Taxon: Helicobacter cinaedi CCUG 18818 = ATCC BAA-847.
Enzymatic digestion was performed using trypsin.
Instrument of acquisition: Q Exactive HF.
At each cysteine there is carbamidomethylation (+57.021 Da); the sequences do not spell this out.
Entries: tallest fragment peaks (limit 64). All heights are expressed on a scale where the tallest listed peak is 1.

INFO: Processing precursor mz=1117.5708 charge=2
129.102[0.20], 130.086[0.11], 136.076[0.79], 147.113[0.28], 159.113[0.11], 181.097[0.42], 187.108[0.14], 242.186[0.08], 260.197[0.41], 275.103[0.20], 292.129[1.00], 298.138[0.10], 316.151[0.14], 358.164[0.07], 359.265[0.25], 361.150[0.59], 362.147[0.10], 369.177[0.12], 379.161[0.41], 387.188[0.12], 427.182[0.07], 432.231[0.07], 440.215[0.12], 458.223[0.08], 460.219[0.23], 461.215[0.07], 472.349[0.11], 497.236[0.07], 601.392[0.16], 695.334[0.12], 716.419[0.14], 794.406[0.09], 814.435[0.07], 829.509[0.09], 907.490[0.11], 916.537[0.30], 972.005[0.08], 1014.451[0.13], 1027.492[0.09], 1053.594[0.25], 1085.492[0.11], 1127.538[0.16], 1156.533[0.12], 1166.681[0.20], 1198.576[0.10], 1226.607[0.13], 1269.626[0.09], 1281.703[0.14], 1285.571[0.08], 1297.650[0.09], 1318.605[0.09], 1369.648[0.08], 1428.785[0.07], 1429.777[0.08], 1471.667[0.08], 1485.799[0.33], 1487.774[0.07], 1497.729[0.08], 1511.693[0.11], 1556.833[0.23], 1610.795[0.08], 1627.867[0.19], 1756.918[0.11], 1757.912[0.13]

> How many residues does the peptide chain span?
20 amino acid residues.

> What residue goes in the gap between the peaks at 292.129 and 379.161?
A gap of 87.032 fits serine (S), residue mass 87.032.

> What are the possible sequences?
YQSVEAAGFDLHSIDEIVLK
Certainty: secure
Competing matches: -

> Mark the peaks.
129.102 y1-H2O, 130.086 y1-NH3, 136.076 imm Y, 147.113 y1, 159.113 int SV-CO, 187.108 int SV, 242.186 y2-H2O, 260.197 y2, 275.103 b2-NH3, 292.129 b2, 298.138 int SVE-H2O, 316.151 int SVE, 359.265 y3, 361.150 b3-H2O, 379.161 b3, 387.188 int SVEA, 460.219 b4-H2O, 472.349 y4, 601.392 y5, 716.419 y6, 814.435 y15++, 829.509 y7, 916.537 y8, 972.005 y18++, 1053.594 y9, 1166.681 y10, 1281.703 y11, 1318.605 b12, 1428.785 y12, 1429.777 y12 iso1, 1485.799 y13, 1556.833 y14, 1627.867 y15, 1756.918 y16, 1757.912 y16 iso1